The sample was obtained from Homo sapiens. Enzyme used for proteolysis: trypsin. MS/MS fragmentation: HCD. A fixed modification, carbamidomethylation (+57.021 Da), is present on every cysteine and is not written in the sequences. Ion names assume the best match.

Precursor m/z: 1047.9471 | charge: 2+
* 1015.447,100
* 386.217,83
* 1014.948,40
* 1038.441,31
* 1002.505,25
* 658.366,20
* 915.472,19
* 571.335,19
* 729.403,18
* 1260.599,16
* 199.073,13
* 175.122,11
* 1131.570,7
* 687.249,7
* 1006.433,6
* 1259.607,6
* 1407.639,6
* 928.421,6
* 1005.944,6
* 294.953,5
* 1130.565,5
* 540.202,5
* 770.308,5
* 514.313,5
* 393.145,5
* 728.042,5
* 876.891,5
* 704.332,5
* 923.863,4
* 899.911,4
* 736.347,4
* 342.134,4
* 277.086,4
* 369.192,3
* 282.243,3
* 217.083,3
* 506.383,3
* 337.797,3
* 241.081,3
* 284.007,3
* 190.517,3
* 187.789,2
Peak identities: {"386.22": "y3", "1002.51": "y10", "658.37": "y6", "915.47": "y9", "571.34": "y5", "729.40": "y7", "199.07": "int SE-H2O", "175.12": "y1", "1131.57": "y11 M+1", "687.25": "b6-H2O", "1259.61": "y12", "1130.57": "y11", "514.31": "y4", "342.13": "b3-H2O", "369.19": "y3-NH3", "217.08": "int SE", "241.08": "b2-H2O"}
First choice: Q(deam)ETSEEMEQSGEASGKPNR, 80% or QETSEEMEQSGEASGKPNR via the M+1 peak, 10%
Deamidation and a 13C precursor both add about 1 Da.
Organism: Homo sapiens